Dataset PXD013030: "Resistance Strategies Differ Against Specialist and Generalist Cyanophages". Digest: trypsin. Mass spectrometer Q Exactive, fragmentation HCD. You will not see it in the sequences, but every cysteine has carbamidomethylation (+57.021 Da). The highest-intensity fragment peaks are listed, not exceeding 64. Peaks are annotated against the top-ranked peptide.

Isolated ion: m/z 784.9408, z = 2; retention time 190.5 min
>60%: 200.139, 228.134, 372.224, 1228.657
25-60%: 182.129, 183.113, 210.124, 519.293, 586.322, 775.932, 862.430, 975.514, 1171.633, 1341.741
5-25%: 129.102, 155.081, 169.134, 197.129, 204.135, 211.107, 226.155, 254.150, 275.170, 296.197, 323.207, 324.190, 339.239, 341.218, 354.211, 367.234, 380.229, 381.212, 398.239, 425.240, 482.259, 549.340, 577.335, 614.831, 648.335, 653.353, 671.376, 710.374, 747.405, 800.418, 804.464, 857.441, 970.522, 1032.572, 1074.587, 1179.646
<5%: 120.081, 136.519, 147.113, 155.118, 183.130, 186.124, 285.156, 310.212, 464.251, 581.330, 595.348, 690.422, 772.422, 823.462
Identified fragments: 120.08 = imm. F; 129.10 = y1-18; 147.11 = y1; 155.08 = int(GP); 169.13 = int(PV-28); 186.12 = y2-18; 197.13 = int(PV); 200.14 = a2; 204.14 = y2; 210.12 = b2-18; 211.11 = b2-17; 228.13 = b2; 254.15 = int(GPV); 275.17 = y3; 310.21 = int(PVL); 323.21 = b3-18; 324.19 = b3-17; 341.22 = b3; 354.21 = y4-18; 367.23 = int(VIGP); 372.22 = y4; 380.23 = b4-18; 381.21 = b4-17; 398.24 = b4; 425.24 = int(PVLD); 519.29 = y5; 577.34 = b6-17; 586.32 = y11^2; 614.83 = y12^2; 648.34 = y6; 653.35 = int(PVLDVE); 671.38 = y13^2; 690.42 = b7-17; 747.41 = y7; 775.93 = parent-18^2; 804.46 = b8-18; 862.43 = y8; 975.51 = y9; 1032.57 = b10-18; 1074.59 = y10; 1171.63 = y11; 1179.65 = b11-18; 1228.66 = y12; 1341.74 = y13
Best candidate: QVIGPVLDVEFPAGK
Confidence in the match: almost certain
Modifications: none; Molecular formula: C73H117N17O21; Calculated mass: 1567.8610 Da; Explained intensity: 85%